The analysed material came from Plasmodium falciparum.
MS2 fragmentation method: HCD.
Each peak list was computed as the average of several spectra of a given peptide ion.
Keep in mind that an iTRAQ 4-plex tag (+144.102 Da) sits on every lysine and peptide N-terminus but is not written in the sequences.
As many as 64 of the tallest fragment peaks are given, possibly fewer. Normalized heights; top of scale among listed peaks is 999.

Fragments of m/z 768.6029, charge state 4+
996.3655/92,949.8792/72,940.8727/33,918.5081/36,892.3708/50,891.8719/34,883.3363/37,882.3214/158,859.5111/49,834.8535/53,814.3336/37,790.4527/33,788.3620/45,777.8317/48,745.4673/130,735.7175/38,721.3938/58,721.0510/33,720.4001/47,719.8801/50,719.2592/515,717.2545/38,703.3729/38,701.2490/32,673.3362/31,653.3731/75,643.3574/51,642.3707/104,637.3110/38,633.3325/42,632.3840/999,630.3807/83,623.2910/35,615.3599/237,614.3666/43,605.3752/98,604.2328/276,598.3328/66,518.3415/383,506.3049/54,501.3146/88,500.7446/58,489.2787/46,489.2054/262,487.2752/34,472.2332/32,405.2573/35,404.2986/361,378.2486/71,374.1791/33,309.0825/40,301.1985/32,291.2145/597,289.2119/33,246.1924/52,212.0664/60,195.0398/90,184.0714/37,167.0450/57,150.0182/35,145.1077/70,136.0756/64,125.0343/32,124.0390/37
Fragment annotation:
- 136.0756: Y immonium
- 145.1077: intact tag
- 291.2145: y1
- 374.1791: b2
- 404.2986: y2
- 487.2752: y7++
- 489.2054: b3
- 501.3146: y3-NH3
- 518.3415: y3
- 604.2328: b4
- 614.3666: y4-H2O
- 615.3599: y4-NH3
- 632.3840: y4
- 701.2490: b5-H2O
- 719.2592: b5
- 745.4673: y5
- 859.5111: y6
- 882.3214: b6
- 883.3363: b6 isotope
- 891.8719: b13++
- 892.3708: b13++ isotope
- 940.8727: b14-NH3++
- 996.3655: b7
Candidate peptides:
* DNDDDYNNGNKNDDSNNNINNIK: firm, 99%
PTMs: only the fixed ones
Formula: C114[13C]9H191N38[15N]3O51
Theoretical neutral mass: 3070.3826 Da
Bonds covered: 14 of 22